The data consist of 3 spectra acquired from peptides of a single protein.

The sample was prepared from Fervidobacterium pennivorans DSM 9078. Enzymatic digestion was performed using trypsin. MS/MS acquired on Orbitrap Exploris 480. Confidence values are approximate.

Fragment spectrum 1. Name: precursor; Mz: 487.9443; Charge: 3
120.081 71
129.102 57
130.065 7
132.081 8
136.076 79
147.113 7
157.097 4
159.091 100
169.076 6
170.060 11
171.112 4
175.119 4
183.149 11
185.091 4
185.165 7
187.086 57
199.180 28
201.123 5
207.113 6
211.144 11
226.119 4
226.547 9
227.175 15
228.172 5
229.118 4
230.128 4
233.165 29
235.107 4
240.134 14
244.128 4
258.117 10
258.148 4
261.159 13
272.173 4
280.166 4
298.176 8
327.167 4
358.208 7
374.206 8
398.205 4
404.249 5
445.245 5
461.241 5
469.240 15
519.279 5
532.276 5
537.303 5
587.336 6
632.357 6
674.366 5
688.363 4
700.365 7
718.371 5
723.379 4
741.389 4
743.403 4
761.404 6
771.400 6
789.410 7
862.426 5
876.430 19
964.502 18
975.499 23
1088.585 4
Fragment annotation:
| m/z | ion |
|---|---|
| 147.113 | y1 |
| 404.249 | y3 |
| 519.279 | y4 |
| 632.357 | y5 |
| 761.404 | y6 |
| 876.430 | y7 |
| 975.499 | y8 |
| 1088.585 | y9 |
| 261.159 | b2 |
| 129.102 | y1-H2O |
| 258.148 | y2-H2O |
| 233.165 | a2 |
| 120.081 | Imm-F |
Likeliest peptide: FLLIVDELDKEK, confident

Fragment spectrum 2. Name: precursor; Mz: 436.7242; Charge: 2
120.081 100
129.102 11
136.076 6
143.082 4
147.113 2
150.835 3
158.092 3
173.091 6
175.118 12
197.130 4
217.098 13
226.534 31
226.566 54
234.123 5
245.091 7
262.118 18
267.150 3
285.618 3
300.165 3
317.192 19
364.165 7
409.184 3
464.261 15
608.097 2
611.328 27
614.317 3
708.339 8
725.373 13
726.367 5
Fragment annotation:
| m/z | ion |
|---|---|
| 175.118 | y1 |
| 317.192 | y3 |
| 464.261 | y4 |
| 611.328 | y5 |
| 725.373 | y6 |
| 262.118 | b2 |
| 409.184 | b3 |
| 158.092 | y1-NH3 |
| 300.165 | y3-NH3 |
| 708.339 | y6-NH3 |
| 245.091 | b2-NH3 |
| 234.123 | a2 |
| 143.082 | AA internal |
| 120.081 | Imm-F |
Likeliest peptide: FNFFAAR, confident

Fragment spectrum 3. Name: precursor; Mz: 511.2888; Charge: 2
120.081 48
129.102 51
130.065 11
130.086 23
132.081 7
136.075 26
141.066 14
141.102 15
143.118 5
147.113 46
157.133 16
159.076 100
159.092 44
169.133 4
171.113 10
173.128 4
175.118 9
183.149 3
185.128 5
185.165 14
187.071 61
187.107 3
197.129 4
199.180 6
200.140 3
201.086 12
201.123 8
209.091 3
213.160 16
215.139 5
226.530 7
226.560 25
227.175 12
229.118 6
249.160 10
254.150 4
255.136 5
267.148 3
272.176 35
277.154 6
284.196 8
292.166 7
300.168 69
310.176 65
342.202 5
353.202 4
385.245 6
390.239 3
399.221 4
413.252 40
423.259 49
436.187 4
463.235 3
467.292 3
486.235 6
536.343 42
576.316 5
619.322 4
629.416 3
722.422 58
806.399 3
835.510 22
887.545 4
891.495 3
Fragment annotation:
| m/z | ion |
|---|---|
| 147.113 | y1 |
| 310.176 | y2 |
| 423.259 | y3 |
| 536.343 | y4 |
| 722.422 | y5 |
| 835.510 | y6 |
| 187.071 | b2 |
| 486.235 | b4 |
| 129.102 | y1-H2O |
| 130.086 | y1-NH3 |
| 292.166 | y2-H2O |
| 353.202 | y5-NH3²⁺ |
| 159.076 | a2 |
| 157.133 | AL-CO internal |
| 185.128 | AL internal |
| 199.180 | IL-CO internal |
| 227.175 | IL internal |
| 249.160 | LY-CO internal |
| 272.176 | LW-CO internal |
| 277.154 | LY internal |
| 300.168 | LW internal |
| 390.239 | ILY internal |
| 413.252 | LWI internal |
| 576.316 | WILY internal |
| 136.075 | Imm-Y |
| 159.092 | Imm-W |
Likeliest peptide: DALWILYK, confident

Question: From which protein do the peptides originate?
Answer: ATPase (Ferpe_0159, H9U9W9).

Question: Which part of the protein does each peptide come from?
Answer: FNFFAAR (147-153), FLLIVDELDKEK (170-181), DALWILYK (279-286).

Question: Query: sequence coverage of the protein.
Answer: Out of 386 residues, 27; that is 7%.